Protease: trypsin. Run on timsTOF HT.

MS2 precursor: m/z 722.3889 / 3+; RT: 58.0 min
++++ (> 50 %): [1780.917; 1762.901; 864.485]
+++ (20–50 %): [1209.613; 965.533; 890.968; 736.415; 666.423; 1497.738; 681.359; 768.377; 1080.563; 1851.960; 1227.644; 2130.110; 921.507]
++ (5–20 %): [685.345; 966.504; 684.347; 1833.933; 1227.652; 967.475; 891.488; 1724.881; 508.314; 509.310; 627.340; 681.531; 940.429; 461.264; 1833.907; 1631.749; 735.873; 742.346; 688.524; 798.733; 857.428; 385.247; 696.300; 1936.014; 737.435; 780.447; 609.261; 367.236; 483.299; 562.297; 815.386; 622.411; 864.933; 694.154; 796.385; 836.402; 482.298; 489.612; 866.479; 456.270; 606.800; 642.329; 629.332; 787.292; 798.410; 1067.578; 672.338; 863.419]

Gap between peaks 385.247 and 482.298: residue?
The observed gap, 97.051, agrees with the residue mass of proline (P), 97.053.

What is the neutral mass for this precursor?
That works out to 2164.145 Da: (m/z − 1.00728) × 3.

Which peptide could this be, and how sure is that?
LVTAPLANGTFN(+0.98)TQDLTLFK
Reliability: 95%

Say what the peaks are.
367.236 b4-H2O, 385.247 b4, 482.298 b5, 508.314 y4, 666.423 b7, 684.347 y12-H2O²⁺, 736.415 y6, 864.485 y7, 890.968 y16²⁺, 921.507 b10-NH3, 965.533 y8, 1067.578 b11-H2O, 1080.563 y9, 1209.613 y10-H2O, 1227.644 y10, 1762.901 y16-H2O, 1780.917 y16, 1833.933 y17-H2O, 1851.960 y17

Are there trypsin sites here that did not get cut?
None were missed.

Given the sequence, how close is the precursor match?
Calculated m/z: 722.3878; error: +1.5 ppm.